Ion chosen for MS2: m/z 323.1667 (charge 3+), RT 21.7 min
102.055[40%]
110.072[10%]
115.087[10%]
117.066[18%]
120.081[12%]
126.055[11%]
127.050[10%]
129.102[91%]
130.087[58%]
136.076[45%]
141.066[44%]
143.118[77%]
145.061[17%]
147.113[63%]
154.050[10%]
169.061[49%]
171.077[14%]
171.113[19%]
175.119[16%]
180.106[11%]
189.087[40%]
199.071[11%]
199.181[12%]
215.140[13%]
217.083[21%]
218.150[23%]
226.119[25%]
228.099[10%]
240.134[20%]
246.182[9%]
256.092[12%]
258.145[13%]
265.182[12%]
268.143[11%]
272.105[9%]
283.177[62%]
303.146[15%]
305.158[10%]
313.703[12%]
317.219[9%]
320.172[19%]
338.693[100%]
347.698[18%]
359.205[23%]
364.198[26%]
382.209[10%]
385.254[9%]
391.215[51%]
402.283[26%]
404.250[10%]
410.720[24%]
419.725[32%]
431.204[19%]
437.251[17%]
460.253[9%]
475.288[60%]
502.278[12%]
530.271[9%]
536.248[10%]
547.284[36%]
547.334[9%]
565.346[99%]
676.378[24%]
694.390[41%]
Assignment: EGSEYRVK, almost certain, 99%
PTMs: none
Theoretical neutral mass: 966.4771 Da
Precursor mass error: +1.2 ppm
Matched intensity: 61%
Protein: Rho GDP-dissociation inhibitor 2 (ARHGDIB, P52566)
Residues: 103-110
Measured neutral mass: 966.478 Da
Order taken from the database: none
Ion assignments: a1 (102.06), internal GS-CO (117.07), internal GS-H2O (127.05), y1-H2O (129.10), y1-NH3 (130.09), Y immonium (136.08), internal GS (145.06), y1 (147.11), b2-H2O (169.06), internal SE-CO (189.09), internal SE-H2O (199.07), internal SE (217.08), y2 (246.18), b3-H2O (256.09), y4 2+ (283.18), internal YR (320.17), y5-H2O 2+ (338.69), y5 2+ (347.70), y6-H2O 2+ (382.21), y3-NH3 (385.25), y6 2+ (391.22), y3 (402.28), y7-H2O 2+ (410.72), y7 2+ (419.73), internal SEYR (536.25), y4-H2O (547.33), y4 (565.35), y5-H2O (676.38), y5 (694.39)

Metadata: The analysed material came from Homo sapiens. Experimental condition: material: stimulated saliva; extract: LysC and trypsin digest; method: nano-LC C18 reversed phase, Q Exactive HF, top12 DDA HCD. Digestion: trypsin. Acquired with HCD fragmentation.